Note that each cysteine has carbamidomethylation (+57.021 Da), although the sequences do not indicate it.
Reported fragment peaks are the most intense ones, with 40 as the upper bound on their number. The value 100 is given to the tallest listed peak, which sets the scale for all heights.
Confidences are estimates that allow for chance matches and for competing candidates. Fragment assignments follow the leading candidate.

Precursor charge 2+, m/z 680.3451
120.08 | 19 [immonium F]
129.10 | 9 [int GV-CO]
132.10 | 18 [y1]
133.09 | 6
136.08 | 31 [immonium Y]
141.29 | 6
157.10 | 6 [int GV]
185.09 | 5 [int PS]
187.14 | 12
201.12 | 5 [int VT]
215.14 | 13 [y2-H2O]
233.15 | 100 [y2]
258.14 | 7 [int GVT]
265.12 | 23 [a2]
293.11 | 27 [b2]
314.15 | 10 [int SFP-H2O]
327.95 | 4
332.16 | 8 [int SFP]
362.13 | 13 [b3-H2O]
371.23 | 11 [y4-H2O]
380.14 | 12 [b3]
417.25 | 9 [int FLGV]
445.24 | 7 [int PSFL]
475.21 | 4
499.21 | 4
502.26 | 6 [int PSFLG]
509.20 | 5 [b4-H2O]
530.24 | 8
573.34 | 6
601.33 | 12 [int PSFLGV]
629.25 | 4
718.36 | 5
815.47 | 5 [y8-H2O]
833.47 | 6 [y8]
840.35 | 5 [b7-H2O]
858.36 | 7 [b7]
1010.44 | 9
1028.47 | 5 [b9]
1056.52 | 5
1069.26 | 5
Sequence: YESFPSFLGVTL, 0.99
PTMs: none; Elemental formula: C66H94N12O19; Precursor error: -0.1 ppm; Backbone bonds with an ion: 7 of 11; Observed mass: 1358.676 Da; Residues the ladder does not order: Y1-E2, P5-F7, L8-G9

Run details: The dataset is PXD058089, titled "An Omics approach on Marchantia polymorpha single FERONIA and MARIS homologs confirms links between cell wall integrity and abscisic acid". Sample from Marchantia polymorpha. Recorded for this sample: run type: fraction series; material: thallus with rhizoids; pooled conditions: Tak-1, Tak-2, Mpfer-1, Mpmri-1; extract: strong cation exchange fractionation; fraction: SCX fraction 6. Enzyme used for proteolysis: trypsin. Instrument used: Q Exactive Plus. Fragmentation used: HCD.